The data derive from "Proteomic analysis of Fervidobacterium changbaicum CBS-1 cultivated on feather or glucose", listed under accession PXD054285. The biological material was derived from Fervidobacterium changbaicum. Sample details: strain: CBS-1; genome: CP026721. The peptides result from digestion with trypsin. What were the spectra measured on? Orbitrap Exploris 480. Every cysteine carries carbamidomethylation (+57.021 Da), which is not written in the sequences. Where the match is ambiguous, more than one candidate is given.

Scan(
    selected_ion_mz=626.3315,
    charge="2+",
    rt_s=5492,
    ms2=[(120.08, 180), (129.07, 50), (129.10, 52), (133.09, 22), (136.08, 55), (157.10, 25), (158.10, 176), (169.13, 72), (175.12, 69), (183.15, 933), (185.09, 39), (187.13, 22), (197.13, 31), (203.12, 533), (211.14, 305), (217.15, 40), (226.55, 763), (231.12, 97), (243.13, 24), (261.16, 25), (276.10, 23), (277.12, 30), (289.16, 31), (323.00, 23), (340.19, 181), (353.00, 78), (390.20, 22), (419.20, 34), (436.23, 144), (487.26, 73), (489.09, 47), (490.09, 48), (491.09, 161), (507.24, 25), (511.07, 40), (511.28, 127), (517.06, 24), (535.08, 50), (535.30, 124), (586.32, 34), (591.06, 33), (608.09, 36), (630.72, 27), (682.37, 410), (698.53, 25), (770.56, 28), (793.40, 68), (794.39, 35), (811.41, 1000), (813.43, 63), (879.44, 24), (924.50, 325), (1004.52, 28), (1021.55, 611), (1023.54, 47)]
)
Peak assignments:
y1: 175.12
y2: 289.16
y3: 436.23
y4: 535.30
y5: 682.37
y6: 811.41
y7: 924.50
y8: 1021.55
y8²⁺: 511.28
b2: 231.12
y3-NH3: 419.20
y6-H2O: 793.40
y6-NH3: 794.39
y8-NH3: 1004.52
a2: 203.12
VP-CO internal: 169.13
PI-CO internal: 183.15
VP internal: 197.13
PI internal: 211.14
IE internal: 243.13
EF internal: 277.12
PIE internal: 340.19
IEF internal: 390.20
PIEF internal: 487.26
PIEFV internal: 586.32
imm. F: 120.08
What it could be:
  MVPIEFVFNR [near certain, 99%]
Elemental formula: C59H90N14O14S
Precursor error: +0.2 ppm
Share of listed intensity explained: 73%
Bonds covered: 8 of 9
Protein: Chemotaxis protein CheA (CBS1_00375, A0ABX5QPM3)
Position in protein: 361-370
Organism: Fervidobacterium changbaicum
Measured neutral mass: 1250.648 Da